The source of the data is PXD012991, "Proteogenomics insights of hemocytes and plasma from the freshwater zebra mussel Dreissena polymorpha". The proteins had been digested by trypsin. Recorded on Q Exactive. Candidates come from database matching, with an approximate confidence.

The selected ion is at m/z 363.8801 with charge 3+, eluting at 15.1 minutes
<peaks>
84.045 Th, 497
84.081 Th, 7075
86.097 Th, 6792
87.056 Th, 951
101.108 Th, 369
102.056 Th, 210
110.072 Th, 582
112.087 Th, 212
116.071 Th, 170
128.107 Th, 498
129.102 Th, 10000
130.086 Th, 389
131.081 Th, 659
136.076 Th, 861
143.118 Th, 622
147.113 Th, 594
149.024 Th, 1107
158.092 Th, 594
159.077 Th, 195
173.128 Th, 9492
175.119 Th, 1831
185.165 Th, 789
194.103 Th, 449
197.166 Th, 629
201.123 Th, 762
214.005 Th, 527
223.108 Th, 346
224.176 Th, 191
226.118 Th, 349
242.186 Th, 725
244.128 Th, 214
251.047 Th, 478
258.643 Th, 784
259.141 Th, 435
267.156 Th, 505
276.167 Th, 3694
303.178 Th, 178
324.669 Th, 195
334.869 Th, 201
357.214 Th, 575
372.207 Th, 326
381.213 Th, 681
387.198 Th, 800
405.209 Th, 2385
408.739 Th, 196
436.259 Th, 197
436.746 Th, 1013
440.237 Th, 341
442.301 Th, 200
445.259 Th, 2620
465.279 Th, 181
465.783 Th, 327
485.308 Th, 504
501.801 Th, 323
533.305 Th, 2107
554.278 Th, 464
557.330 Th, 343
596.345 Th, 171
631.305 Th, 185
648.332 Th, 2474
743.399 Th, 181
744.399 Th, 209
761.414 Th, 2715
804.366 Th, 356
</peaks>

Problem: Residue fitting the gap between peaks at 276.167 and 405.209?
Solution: The residue mass of glutamate (E) is 129.043, which matches the gap of 129.042.

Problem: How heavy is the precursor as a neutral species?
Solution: Neutral mass: 1088.618 Da; formula: (m/z − 1.00728) × 3.

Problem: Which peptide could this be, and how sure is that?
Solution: SLKLDKETR, 0.99

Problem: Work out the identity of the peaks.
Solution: 84.045 [Imm-E-H2O], 84.081 [Imm-K-NH3], 86.097 [Imm-L/I], 101.108 [Imm-K], 102.056 [Imm-E], 112.087 [Imm-R-NH3], 158.092 [y(1)-NH3], 173.128 [a(2)], 175.119 [y(1)], 194.103 [y(3)-H2O^2], 201.123 [b(2)], 242.186 [internal-LK], 244.128 [internal-DK], 258.643 [y(4)-NH3^2], 259.141 [y(2)-NH3], 267.156 [y(4)^2], 276.167 [y(2)], 324.669 [y(5)^2], 334.869 [y(8)^3], 357.214 [internal-KLD], 372.207 [y(6)-H2O^2], 381.213 [y(6)^2], 387.198 [y(3)-H2O], 405.209 [y(3)], 436.746 [y(7)-NH3^2], 442.301 [b(4)], 445.259 [y(7)^2], 485.308 [internal-KLDK], 501.801 [y(8)^2], 533.305 [y(4)], 557.330 [b(5)], 631.305 [y(5)-NH3], 648.332 [y(5)], 743.399 [y(6)-H2O], 761.414 [y(6)]